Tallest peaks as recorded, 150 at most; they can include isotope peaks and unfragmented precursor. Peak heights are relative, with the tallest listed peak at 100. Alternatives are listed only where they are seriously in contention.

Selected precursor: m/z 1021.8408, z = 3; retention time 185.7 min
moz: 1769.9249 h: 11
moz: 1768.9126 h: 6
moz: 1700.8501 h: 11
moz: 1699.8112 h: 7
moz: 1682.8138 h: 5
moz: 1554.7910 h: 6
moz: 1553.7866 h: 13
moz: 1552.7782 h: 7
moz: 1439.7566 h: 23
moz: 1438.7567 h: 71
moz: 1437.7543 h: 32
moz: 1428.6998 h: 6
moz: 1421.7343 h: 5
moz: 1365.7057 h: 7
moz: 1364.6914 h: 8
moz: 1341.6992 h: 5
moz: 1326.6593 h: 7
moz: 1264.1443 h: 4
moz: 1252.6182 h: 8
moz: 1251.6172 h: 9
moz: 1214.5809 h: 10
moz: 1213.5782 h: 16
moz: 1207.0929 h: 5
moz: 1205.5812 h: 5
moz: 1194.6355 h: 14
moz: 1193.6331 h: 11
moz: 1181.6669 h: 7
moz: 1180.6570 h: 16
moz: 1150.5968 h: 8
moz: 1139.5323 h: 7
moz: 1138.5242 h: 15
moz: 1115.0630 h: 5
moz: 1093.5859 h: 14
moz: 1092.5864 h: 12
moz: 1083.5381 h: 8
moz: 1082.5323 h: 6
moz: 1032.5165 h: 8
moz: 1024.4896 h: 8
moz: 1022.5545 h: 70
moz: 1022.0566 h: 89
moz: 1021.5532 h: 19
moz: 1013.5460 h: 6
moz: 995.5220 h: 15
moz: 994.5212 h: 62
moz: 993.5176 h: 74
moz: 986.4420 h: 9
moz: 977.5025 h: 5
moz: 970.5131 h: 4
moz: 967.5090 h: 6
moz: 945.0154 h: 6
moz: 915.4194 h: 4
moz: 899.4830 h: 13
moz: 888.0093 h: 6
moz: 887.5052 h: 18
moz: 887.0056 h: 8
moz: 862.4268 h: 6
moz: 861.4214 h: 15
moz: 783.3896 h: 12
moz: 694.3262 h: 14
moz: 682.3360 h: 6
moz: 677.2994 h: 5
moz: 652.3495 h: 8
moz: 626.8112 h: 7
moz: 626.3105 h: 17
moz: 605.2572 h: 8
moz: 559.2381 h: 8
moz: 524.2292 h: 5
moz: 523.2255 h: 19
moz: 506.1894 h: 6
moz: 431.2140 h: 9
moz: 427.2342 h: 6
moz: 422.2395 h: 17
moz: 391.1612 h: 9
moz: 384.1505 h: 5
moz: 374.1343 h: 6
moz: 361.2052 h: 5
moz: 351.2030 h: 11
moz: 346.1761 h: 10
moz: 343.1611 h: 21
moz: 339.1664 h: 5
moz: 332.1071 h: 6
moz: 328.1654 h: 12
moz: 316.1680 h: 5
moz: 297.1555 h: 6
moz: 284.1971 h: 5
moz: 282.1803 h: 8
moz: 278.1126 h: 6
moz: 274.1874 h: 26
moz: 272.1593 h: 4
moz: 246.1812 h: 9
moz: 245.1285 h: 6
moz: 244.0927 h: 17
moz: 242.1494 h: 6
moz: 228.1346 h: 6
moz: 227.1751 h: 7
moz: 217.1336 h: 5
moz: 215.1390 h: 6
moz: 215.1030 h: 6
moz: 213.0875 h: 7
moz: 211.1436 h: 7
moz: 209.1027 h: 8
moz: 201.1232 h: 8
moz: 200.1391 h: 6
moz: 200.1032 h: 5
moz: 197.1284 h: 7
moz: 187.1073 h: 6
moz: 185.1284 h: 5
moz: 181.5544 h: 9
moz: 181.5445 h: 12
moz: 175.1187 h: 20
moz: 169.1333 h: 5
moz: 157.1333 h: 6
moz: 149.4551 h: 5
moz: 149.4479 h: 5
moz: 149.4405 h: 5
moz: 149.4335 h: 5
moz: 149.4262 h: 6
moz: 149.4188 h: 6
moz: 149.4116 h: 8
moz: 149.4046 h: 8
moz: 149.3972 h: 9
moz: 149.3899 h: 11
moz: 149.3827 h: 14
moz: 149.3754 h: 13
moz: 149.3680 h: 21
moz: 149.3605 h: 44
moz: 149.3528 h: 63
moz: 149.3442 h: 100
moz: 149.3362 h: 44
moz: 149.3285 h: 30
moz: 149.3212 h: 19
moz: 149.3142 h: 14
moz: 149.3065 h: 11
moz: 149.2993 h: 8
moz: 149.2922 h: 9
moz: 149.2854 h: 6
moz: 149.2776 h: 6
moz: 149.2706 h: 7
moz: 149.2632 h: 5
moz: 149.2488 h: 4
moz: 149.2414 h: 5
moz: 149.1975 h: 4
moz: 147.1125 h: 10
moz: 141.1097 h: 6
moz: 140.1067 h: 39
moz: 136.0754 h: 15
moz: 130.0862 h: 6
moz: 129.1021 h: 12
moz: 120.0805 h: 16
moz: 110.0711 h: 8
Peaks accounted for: immonium H at 110.0711; immonium F at 120.0805; y1-H2O at 129.1021; y1-NH3 at 130.0862; immonium Y at 136.0754; y1 at 147.1125; b2 at 209.1027; y3 at 351.2030; y4 at 422.2395; b8^2 at 431.2140; b5 at 523.2255; b5 iso1 at 524.2292; b11^2 at 626.3105; b11^2 iso1 at 626.8112; y6 at 652.3495; b7 at 677.2994; y7 at 783.3896; b8 at 861.4214; b8 iso1 at 862.4268; y8 at 967.5090; b9 at 1024.4896; y9 at 1082.5323; y9 iso1 at 1083.5381; b10 at 1138.5242; b10 iso1 at 1139.5323; y10 at 1213.5782; y10 iso1 at 1214.5809; b11 at 1251.6172; b11 iso1 at 1252.6182; y11 at 1326.6593; b12 at 1364.6914; b12 iso1 at 1365.7057; y15 at 1699.8112
Best match: HAAENPGK(prop)YNILGTNTIMDK(prop)MMVAGFK - probable, 90%
PTMs: propionylation on K8 and propionylation on K20 | Molecular formula: C135H215N35O40S3 | Theoretical neutral mass: 3062.5028 Da | Protein: Heterogeneous nuclear ribonucleoprotein U (HNRNPU, Q00839) | Protein's organism: Homo sapiens | Precursor neutral mass: 3062.501 Da | Residues the ladder does not order: H1-A2, A3-N5, P6-G7, G13-T16, M22-V23, G25-F26

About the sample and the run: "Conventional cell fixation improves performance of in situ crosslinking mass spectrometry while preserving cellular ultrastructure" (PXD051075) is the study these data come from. Organisms in this study: Escherichia coli and Homo sapiens. Experimental condition: strain: A549; material: cells; treatment: 4% formaldehyde fixation; dose: 1 mM labeling reagent; time: 30 min labeling; medium: Ham's F-12K with 10% FBS. The proteins had been digested by trypsin. Fragmentation: HCD; instrument: Orbitrap Eclipse.